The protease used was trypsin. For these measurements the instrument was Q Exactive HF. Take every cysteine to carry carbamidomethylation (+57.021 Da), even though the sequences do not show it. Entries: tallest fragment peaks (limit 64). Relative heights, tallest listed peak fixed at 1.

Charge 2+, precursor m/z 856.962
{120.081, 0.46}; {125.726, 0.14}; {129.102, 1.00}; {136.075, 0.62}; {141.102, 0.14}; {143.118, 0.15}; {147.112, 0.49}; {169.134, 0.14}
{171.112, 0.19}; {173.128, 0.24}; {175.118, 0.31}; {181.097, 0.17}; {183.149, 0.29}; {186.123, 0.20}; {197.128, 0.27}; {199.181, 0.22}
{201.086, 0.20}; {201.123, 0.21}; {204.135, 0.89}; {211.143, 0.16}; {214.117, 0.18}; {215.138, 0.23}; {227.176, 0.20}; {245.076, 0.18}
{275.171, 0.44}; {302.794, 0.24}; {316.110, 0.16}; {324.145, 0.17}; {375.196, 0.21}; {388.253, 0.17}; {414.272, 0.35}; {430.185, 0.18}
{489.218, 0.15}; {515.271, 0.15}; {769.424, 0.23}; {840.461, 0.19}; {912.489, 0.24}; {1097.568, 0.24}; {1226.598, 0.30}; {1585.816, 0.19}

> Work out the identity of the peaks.
y1 (147.112); y2 (204.135); y3 (275.171); y4 (388.253); b7 (769.424); b8 (840.461); b11 (1097.568); b12 (1226.598); y1-H2O (129.102); y2-H2O (186.123); internal AAA (214.117)

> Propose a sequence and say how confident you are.
ERADAIIAAADEVLAGK (99%)

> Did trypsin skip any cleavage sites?
1 missed: after R2.